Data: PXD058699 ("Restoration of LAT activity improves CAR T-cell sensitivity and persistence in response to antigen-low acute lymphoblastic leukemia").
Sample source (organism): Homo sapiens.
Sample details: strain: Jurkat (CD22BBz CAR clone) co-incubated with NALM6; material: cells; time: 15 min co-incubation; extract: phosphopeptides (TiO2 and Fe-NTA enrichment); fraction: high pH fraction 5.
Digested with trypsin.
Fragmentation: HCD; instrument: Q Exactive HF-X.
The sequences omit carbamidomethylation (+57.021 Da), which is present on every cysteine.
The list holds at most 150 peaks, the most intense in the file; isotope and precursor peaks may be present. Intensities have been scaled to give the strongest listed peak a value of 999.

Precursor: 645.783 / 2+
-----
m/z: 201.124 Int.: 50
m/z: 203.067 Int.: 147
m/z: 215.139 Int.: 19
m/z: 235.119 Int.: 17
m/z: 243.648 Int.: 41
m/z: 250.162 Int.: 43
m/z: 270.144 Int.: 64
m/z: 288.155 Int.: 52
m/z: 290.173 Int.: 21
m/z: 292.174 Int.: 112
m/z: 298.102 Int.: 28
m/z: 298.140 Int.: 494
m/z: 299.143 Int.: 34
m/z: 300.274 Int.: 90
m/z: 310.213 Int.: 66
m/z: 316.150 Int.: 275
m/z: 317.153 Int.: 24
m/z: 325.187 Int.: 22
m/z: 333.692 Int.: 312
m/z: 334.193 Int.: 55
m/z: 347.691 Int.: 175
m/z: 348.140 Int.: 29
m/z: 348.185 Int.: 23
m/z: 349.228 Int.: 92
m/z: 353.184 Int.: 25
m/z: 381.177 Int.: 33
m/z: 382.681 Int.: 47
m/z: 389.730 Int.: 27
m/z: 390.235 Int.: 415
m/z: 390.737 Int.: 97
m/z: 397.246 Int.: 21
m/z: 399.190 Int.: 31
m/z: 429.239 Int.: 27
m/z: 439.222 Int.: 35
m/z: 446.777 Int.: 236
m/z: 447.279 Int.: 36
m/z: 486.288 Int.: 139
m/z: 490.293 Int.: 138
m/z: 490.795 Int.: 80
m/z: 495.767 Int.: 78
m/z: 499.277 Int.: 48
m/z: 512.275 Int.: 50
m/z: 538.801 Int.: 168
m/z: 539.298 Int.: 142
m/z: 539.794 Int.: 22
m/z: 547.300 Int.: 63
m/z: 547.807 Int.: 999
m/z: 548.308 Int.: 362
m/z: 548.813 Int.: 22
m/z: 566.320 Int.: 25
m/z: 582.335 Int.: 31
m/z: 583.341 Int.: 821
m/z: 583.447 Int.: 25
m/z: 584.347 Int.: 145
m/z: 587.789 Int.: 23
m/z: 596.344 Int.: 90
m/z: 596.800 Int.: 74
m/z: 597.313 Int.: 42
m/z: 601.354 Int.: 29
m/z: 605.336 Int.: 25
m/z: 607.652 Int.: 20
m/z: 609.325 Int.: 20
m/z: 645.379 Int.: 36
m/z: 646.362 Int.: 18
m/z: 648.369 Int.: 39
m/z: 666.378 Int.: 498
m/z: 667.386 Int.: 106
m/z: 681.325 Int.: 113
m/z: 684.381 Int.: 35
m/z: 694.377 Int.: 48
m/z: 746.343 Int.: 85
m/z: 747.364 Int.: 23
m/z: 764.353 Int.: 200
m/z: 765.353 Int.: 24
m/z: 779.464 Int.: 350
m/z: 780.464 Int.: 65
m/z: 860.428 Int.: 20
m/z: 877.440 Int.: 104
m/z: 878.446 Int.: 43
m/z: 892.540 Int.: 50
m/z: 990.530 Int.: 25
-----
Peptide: DSLIT(+79.97)PHVS(+79.97)R(+6.02) (confident, 99%)
Modifications: phosphorylation on T5, phosphorylation on S9 and a heavy SILAC label on R10
Molecular formula: C42[13C]6H83N15O22P2
Share of listed intensity explained: 37%
Cleavages seen: 5 of 9
Observed mass: 1289.551 Da
Marked peaks: 348.140 y2, 681.325 y5, 203.067 b2, 316.150 b3, 429.239 b4, 250.162 y2-H3PO4, 349.228 y3-H3PO4, 486.288 y4-H3PO4, 583.341 y5-H3PO4, 292.174 y5-H3PO4²⁺, 764.353 y6-H3PO4, 382.681 y6-H3PO4²⁺, 877.440 y7-H3PO4, 439.222 y7-H3PO4²⁺, 990.530 y8-H3PO4, 495.767 y8-H3PO4²⁺, 298.140 b3-H2O, 512.275 b5-H3PO4, 609.325 b6-H3PO4, 288.155 a3, 596.800 parent-H3PO4²⁺, 299.143 b3-H2O M+1, 317.153 b3 M+1, 584.347 y5-H3PO4 M+1, 765.353 y6-H3PO4 M+1, 878.446 y7-H3PO4 M+1